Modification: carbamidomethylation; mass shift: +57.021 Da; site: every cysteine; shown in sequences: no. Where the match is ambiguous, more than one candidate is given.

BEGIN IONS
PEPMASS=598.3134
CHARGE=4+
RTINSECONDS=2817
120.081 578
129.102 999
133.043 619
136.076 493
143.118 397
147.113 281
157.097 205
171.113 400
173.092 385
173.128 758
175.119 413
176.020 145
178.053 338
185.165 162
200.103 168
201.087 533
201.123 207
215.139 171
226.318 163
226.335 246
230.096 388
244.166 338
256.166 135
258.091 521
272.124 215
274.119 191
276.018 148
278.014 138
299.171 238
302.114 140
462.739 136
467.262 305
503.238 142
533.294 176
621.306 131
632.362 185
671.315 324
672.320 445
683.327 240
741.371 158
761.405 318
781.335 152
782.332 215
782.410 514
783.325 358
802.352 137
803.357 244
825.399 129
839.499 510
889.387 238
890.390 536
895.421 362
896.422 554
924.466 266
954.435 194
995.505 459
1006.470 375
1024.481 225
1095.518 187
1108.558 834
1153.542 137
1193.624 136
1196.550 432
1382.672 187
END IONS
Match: VGVIKEVNVSPCPTQPCQLHK
Match confidence: good
Alternatives: none
Modified residues: only the fixed ones | Elemental formula: C103H172N30O31S2 | Calculated mass: 2389.2246 Da | Precursor mass error: -0.1 ppm | Backbone bonds with an ion: 6 of 20 | Species: Rattus norvegicus | Order taken from the database: V1-G2, I4-N8, V9-S10, P11-C12, P13-H20
Fragment matches: {"129.102": "a(2)", "133.043": "C(cam) immonium", "147.113": "y(1)", "157.097": "b(2)", "256.166": "b(3)", "683.327": "y(11)++", "839.499": "b(8)", "924.466": "b(17)-H2O++", "1108.558": "y(9)"}

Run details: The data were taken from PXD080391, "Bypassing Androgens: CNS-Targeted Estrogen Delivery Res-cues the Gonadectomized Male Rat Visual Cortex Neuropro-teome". Sample: Rattus norvegicus. The study asks how androgen deprivation by orchiectomy changes the visual cortex proteome of male Brown Norway rats. It also tests whether brain-targeted estradiol delivery from DHED prodrug eye drops reverses these changes. The discovery comparison is intact (naive) versus orchiectomized rats, n=5 each; a second set compares orchiectomized rats given DHED or vehicle eye drops for 21 days. Protease used: trypsin. The instrument was Orbitrap Exploris 480.